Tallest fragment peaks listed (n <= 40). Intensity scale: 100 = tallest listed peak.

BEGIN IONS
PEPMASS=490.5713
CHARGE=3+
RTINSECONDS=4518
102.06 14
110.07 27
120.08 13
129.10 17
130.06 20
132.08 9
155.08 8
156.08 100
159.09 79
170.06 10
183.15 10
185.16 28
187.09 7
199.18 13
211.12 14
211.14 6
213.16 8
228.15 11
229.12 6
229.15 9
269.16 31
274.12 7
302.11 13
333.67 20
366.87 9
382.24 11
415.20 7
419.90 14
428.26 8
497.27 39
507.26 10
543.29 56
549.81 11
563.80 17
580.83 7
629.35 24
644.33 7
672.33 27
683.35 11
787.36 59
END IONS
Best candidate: ARISDEDWDIIH
Assignment confidence: 0.99
Modifications: none | Formula: C64H96N18O22 | Theoretical neutral mass: 1468.6947 Da | Precursor error: -1.8 ppm | Intensity explained: 66% | Protein: Peroxisomal multifunctional enzyme type 2 (HSD17B4, P51659) | Neutral mass: 1468.692 Da | Cleavage: one end was not made by the enzyme
Ions assigned: 102.06 [imm(E)], 110.07 [imm(H)], 156.08 [y1], 159.09 [imm(W)], 211.12 [b2-NH3], 228.15 [b2], 229.12 [internal-DI], 269.16 [y2], 274.12 [internal-DW-CO], 302.11 [internal-DW], 382.24 [y3], 415.20 [internal-WDI], 428.26 [b4], 497.27 [y4], 543.29 [b5], 644.33 [a6], 672.33 [b6], 683.35 [y5], 787.36 [b7]

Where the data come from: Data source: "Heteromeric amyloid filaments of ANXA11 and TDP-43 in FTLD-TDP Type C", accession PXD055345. Taxonomy: Homo sapiens. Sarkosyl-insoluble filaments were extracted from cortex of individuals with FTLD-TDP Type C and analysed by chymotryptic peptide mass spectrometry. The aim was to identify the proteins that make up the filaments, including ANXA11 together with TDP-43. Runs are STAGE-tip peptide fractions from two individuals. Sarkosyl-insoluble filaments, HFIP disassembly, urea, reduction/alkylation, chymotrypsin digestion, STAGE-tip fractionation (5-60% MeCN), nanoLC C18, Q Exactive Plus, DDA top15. Sample details: material: prefrontal cortex, sarkosyl-insoluble filament extract; clinical group: FTLD-TDP type C; extract: sarkosyl-insoluble, chymotrypsin digest; fraction: 2. Proteins were digested with chymotrypsin. Which instrument and fragmentation? Q Exactive Plus and HCD.